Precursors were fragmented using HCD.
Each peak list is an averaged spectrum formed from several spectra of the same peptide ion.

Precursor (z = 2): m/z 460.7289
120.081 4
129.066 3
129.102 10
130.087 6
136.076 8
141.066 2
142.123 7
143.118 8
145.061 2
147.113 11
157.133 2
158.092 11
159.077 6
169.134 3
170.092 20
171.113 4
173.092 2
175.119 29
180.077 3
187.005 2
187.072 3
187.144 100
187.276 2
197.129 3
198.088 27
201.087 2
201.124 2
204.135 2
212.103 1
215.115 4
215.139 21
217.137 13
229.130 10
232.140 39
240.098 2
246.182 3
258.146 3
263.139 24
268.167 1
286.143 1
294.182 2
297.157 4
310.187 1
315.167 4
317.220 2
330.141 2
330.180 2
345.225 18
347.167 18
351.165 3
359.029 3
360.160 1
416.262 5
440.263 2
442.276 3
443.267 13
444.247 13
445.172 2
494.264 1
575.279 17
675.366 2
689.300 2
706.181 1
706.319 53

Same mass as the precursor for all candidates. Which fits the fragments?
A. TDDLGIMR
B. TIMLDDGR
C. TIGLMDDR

The answer is TIMLDDGR, option B. The number of matched b and y ions is 1 for A, 6 for B and 3 for C.

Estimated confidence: confident
Matched peaks:
* 158.09 = y1-17
* 175.12 = y1
* 187.14 = a2
* 197.13 = b2-18
* 215.12 = y2-17
* 215.14 = b2
* 232.14 = y2
* 330.14 = y3-17
* 347.17 = y3
* 360.16 = internal MLD
* 445.17 = y4-17
* 575.28 = y5
* 706.32 = y6